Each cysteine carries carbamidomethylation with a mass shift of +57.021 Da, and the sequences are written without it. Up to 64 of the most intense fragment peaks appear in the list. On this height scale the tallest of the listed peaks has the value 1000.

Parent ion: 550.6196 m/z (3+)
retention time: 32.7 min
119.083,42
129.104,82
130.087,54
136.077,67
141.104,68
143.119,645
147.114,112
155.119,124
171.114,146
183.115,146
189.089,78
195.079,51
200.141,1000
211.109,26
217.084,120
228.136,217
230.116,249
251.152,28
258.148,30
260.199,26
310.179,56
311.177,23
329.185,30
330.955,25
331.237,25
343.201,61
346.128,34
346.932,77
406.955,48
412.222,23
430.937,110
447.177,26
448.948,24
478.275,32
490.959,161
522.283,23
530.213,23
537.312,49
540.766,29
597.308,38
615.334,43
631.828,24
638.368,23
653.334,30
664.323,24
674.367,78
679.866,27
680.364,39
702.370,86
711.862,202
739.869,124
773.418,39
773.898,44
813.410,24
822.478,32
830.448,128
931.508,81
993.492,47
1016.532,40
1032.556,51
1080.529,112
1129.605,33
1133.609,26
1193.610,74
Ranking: {"NITQLSYQSHM(ox)ALK": 0.99}
Modified residues: oxidation on M11 | Precursor mass error: +7.7 ppm | Explained intensity: 45% | Bond coverage: 11 of 13 | Source protein: Type II inositol 1,4,5-trisphosphate 5-phosphatase (INPP5B, P32019) | Taxon: Homo sapiens
What each peak is: {"200.141": "a2", "228.136": "b2", "711.862": "y12 2+", "1080.529": "y9", "147.114": "y1", "702.370": "y6", "129.104": "y1-H2O", "1193.610": "y10", "136.077": "imm(Y)", "343.201": "int ITQ", "130.087": "y1-NH3", "993.492": "y8", "615.334": "y5", "1016.532": "y9-CH4SO", "680.364": "y12-CH4SO 2+ M+1", "597.308": "y10 2+", "1129.605": "y10-CH4SO", "478.275": "y4", "329.185": "b3", "540.766": "y9 2+", "679.866": "y12-CH4SO 2+", "260.199": "y2", "211.109": "b2-NH3", "331.237": "y3", "311.177": "b3-H2O", "638.368": "y6-CH4SO"}

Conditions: Taxonomy: Homo sapiens. Peptides were produced with trypsin as the protease. Fragmentation by HCD.